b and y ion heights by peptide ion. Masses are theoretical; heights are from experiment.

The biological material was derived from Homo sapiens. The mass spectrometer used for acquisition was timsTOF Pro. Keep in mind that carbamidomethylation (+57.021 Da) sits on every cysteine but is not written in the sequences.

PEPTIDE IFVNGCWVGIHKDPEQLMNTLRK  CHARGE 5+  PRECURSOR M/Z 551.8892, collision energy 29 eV
261.160 18 [b2]
316.198 34 [y5²⁺]
381.718 27 [y6²⁺]
416.298 15 [y3]
517.346 26 [y4]
531.293 18 [b5]
615.337 24 [y10²⁺]
631.389 100 [y5]
762.429 18 [y6]
861.970 13 [y14²⁺]
875.513 16 [y7]
890.480 14 [y15²⁺]
940.015 31 [y16²⁺]
997.501 5 [b17²⁺]
1003.572 9 [y8]
1229.667 2 [y10]

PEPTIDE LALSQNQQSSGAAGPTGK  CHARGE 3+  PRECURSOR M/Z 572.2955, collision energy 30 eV
305.182 66 [y3]
402.235 100 [y4]
459.256 46 [y5]
530.293 61 [y6]
601.330 56 [y7]
601.792 61 [y13²⁺]
658.352 27 [y8]
745.384 72 [y9]
801.398 69 [y17²⁺]
832.416 62 [y10]

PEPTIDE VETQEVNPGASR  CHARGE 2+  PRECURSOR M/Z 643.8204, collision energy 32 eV
487.262 45 [y5]
587.267 49 [b5]
601.305 100 [y6]
700.374 63 [y7]
829.416 36 [y8]
957.475 57 [y9]
1058.522 25 [y10]

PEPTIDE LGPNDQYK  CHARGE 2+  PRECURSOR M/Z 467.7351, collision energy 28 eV
310.176 100 [y2]
438.235 24 [y3]
553.262 68 [y4]
667.305 46 [y5]
764.357 9 [y6]
821.379 79 [y7]